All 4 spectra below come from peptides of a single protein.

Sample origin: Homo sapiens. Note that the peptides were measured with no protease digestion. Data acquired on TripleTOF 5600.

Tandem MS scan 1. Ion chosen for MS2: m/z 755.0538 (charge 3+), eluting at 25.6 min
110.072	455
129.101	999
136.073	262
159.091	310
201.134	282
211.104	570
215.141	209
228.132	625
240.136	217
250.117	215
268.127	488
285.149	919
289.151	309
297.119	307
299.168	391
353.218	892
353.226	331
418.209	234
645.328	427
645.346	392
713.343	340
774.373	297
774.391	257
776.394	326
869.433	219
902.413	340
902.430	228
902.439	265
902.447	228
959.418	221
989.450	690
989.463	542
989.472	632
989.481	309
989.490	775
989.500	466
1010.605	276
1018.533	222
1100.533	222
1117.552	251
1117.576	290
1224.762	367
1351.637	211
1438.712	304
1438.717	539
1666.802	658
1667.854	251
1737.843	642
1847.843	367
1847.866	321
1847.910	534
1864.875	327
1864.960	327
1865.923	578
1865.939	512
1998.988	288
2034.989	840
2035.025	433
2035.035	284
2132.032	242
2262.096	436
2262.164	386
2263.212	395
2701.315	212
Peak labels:
y2 +RN: 289.151
y3 +E: 418.209
y5 +LN: 645.328
y6 +E: 774.373
y7 +Q: 902.430
y8 +S: 989.463
y9 +K: 1117.552
y11 +SF: 1351.637
y12 +S: 1438.712
y13(2+) +L: 776.394
y14 +D: 1666.802
y15 +A: 1737.843
y15(2+): 869.433
y16 +Q: 1865.923
y18(2+) +GL: 1018.533
b2 +LN: 228.132
b3 +G: 285.149
y9-17: 1100.533
y16-18: 1847.910
y19-18: 2132.032
b2-17: 211.104
b3-17: 268.127
internal GLQ: 299.168
Match: LNGLQADLSSFKSQELNERN
Probability: 0.99

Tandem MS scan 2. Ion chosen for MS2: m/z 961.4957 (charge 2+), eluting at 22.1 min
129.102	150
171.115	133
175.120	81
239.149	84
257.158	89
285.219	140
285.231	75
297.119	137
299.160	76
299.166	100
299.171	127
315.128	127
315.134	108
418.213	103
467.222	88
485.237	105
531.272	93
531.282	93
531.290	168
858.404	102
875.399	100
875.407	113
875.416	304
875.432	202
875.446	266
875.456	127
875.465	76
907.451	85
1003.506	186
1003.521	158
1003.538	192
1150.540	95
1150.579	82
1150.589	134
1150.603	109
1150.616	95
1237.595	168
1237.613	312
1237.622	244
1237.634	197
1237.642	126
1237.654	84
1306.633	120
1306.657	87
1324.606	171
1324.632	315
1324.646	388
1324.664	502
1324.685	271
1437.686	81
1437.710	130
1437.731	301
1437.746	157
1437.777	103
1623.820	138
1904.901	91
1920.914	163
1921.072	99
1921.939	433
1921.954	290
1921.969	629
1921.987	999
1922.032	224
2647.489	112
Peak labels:
y1 +R: 175.120
y3 +NE: 418.213
y4 +L: 531.290
y7 +SQE: 875.416
y8 +K: 1003.521
y9 +F: 1150.589
y10 +S: 1237.613
y11 +S: 1324.646
y12 +L: 1437.731
y14 +AD: 1623.820
b2 +GL: 171.115
b3 +Q: 299.171
b5 +AD: 485.237
y7-17: 858.404
y11-18: 1306.633
b5-18: 467.222
parent: 1921.969
internal QAD: 315.128
Match: GLQADLSSFKSQELNER
Probability: 0.99

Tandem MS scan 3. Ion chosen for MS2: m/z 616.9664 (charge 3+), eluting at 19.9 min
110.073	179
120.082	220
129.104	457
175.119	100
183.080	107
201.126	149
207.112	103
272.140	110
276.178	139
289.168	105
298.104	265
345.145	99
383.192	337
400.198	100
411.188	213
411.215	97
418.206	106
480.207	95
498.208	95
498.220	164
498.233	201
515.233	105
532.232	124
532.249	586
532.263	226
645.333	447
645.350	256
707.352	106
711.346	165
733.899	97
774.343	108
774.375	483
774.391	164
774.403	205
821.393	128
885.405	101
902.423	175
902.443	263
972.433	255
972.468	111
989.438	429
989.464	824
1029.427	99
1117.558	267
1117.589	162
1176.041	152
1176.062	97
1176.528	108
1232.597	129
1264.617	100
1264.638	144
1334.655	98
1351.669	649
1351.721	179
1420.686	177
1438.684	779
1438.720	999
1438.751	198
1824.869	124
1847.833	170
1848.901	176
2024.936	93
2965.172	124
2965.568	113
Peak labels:
y2 +RN: 289.168
y3 +E: 418.206
y4 +N: 532.249
y5 +L: 645.333
y6 +E: 774.375
y7 +Q: 902.423
y8 +S: 989.464
y9 +K: 1117.558
y10 +F: 1264.638
y11 +S: 1351.669
y12 +S: 1438.684
b2 +(pyro)-QA: 183.080
b3 +D: 298.104
b4 +L: 411.188
b5 +S: 498.220
y2-17: 272.140
y3-18: 400.198
y7-17: 885.405
y8-17: 972.433
y11-17: 1334.655
y12-18: 1420.686
y12-17(2+): 711.346
b5-18: 480.207
a4: 383.192
internal LS: 201.126
internal SQE: 345.145
Imm-F: 120.082
Match: (pyro)-QADLSSFKSQELNERN
Probability: 0.99

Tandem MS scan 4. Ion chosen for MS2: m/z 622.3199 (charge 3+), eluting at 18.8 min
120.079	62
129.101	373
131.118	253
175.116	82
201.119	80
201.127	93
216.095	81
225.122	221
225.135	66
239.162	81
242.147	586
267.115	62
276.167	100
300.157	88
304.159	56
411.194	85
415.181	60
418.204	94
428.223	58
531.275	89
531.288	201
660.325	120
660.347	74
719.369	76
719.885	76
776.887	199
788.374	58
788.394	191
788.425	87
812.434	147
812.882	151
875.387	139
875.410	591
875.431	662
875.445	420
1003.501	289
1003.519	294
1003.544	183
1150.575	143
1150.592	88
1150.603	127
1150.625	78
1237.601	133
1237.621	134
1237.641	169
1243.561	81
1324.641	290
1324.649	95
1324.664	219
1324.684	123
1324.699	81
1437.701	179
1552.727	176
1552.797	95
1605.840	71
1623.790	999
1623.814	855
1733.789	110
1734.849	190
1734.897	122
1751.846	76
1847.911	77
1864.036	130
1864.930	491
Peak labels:
y1 +R: 175.116
y2 +E: 304.159
y3 +N: 418.204
y4 +L: 531.288
y5 +E: 660.325
y6 +Q: 788.394
y7 +S: 875.431
y8 +K: 1003.519
y9 +F: 1150.592
y10 +S: 1237.621
y11 +S: 1324.649
y12 +L: 1437.701
y12(2+): 719.369
y13 +D: 1552.727
y13(2+): 776.887
y14 +A: 1623.790
y14(2+): 812.434
y15 +Q: 1751.846
b2 +LQ: 242.147
b4 +AD: 428.223
y14-18: 1605.840
y15-18: 1733.789
y15-17: 1734.849
b2-17: 225.122
b4-17: 411.194
parent: 1864.930
internal LS: 201.127
internal SQ: 216.095
internal FK: 276.167
internal ADL: 300.157
Imm-F: 120.079
Match: LQADLSSFKSQELNER
Probability: 0.99

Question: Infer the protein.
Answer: Low affinity immunoglobulin epsilon Fc receptor (FCER2, P06734).

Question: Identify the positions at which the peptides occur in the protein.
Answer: LNGLQADLSSFKSQELNERN (113-132), GLQADLSSFKSQELNER (115-131), LQADLSSFKSQELNER (116-131), QADLSSFKSQELNERN (117-132).

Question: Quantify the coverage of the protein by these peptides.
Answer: covered=20; length=321 residues; coverage=6%